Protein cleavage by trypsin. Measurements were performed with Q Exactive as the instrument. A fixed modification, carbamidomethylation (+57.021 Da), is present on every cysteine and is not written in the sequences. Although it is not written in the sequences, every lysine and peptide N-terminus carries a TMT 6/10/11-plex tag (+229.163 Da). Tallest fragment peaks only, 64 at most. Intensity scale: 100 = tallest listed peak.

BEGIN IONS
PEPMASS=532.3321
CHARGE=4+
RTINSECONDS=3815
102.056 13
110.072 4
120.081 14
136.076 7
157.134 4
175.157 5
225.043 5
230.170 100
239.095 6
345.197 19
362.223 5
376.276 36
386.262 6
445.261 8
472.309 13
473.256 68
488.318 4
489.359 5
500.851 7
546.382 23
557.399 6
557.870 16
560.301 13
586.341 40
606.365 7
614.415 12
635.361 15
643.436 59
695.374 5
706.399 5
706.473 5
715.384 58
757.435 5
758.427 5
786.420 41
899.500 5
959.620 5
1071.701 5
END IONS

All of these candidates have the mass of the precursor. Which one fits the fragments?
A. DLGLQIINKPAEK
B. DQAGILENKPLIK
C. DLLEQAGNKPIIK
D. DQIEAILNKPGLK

Which one? D, DQIEAILNKPGLK. b and y ions matched to peaks: 2 for A, 4 for B, 5 for C and 14 for D.

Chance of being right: 99%
Annotation:
| m/z | ion |
|---|---|
| 102.06 | immonium E |
| 230.17 | intact tag |
| 345.20 | b1 |
| 376.28 | y1 |
| 445.26 | a2 |
| 472.31 | int. NK |
| 473.26 | b2 |
| 489.36 | y2 |
| 500.85 | y5^2+ |
| 546.38 | y3 |
| 557.87 | y6^2+ |
| 586.34 | b3 |
| 614.42 | y7^2+ |
| 643.44 | y4 |
| 706.47 | y9^2+ |
| 715.38 | b4 |
| 758.43 | a5 |
| 786.42 | b5 |
| 899.50 | b6 |